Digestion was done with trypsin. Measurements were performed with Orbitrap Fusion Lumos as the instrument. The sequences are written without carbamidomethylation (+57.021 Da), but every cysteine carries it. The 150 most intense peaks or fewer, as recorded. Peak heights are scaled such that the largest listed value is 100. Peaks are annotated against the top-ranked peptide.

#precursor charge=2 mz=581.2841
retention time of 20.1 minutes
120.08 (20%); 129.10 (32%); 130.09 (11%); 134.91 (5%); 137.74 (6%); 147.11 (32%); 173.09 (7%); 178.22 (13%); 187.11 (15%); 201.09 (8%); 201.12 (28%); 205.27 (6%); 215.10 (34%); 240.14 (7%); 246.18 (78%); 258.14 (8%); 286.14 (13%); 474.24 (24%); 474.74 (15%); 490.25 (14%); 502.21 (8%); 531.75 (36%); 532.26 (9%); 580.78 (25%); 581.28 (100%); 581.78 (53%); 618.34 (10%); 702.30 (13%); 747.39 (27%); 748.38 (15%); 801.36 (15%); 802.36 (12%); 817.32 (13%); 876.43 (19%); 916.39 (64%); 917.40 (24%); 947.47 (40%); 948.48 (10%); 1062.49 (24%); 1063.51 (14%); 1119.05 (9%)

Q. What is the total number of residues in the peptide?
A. Its length is 10 residues.

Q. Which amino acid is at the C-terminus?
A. K, that is, lysine.

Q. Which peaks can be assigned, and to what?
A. 129.10 = y1-H2O | 130.09 = y1-NH3 | 147.11 = y1 | 173.09 = int AE-CO | 187.11 = a2 | 201.09 = int AE | 215.10 = b2 | 246.18 = y2 | 258.14 = a3 | 286.14 = b3 | 474.24 = y8(2+) | 474.74 = y8(2+) iso1 | 490.25 = y4 | 502.21 = int EKED | 531.75 = y9(2+) | 532.26 = y9(2+) iso1 | 581.28 = precursor(2+) | 581.78 = precursor(2+) iso1 | 618.34 = y5 | 747.39 = y6 | 801.36 = b7 | 802.36 = b7 iso1 | 876.43 = y7 | 916.39 = b8 | 917.40 = b8 iso1 | 947.47 = y8 | 1062.49 = y9

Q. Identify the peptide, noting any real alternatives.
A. VDAEEKEDVK
Match confidence: very strong

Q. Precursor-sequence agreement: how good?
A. The mass error is -2.1 ppm, as the calculated m/z is 581.2853.

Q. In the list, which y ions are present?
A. y1, y2, y4, y5, y6, y7, y8 and y9.

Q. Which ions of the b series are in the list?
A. b2, b3, b7 and b8.